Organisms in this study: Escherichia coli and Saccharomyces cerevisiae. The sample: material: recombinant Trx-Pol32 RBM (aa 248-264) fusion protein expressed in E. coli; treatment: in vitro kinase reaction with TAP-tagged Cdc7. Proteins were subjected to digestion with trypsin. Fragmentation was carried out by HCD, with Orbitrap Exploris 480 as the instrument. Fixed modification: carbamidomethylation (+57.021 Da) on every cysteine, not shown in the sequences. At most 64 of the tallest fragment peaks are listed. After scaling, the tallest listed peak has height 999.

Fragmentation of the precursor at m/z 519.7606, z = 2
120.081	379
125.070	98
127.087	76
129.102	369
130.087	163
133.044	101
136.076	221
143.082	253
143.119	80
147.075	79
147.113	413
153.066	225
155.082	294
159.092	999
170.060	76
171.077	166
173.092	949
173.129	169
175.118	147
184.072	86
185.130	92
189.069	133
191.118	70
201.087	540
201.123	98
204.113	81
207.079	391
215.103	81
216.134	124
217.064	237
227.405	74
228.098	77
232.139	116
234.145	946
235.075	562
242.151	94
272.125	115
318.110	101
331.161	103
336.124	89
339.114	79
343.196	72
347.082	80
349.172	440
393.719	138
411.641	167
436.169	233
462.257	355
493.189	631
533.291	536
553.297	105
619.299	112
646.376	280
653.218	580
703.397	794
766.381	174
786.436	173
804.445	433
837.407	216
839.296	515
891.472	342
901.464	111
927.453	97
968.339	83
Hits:
  M(ox)STGLALDSK 99%
PTMs: oxidation on M1 | Precursor error: +0.3 ppm | Intensity explained: 46% | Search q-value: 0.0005 | Protein: Uncharacterized protein YncE (yncE, Q8X9X2) | Position in protein: 186-195 | Organism: Escherichia coli | Measured neutral mass: 1037.507 Da | Stretches of unproven order: none
Peak identities: y2+ (234.145); y7+ (703.397); b2+ (235.075); y5+ (533.291); y3+ (349.172); y8+ (804.445); y1+ (147.113); a2+ (207.079); y1-H2O+ (129.102); y4+ (462.257); y9+ (891.472); y6+ (646.376); b2-H2O+ (217.064); y8-H2O+ (786.436); b2-CH4SO+ (171.077); y1-NH3+ (130.087); y8-H2O++ (393.719); y2-H2O+ (216.134); b3-CH4SO+ (272.125); y3-H2O+ (331.161); b3-H2O+ (318.110); int GLA (242.151); int LA (185.130); b3+ (336.124); y7-H2O++ (343.196)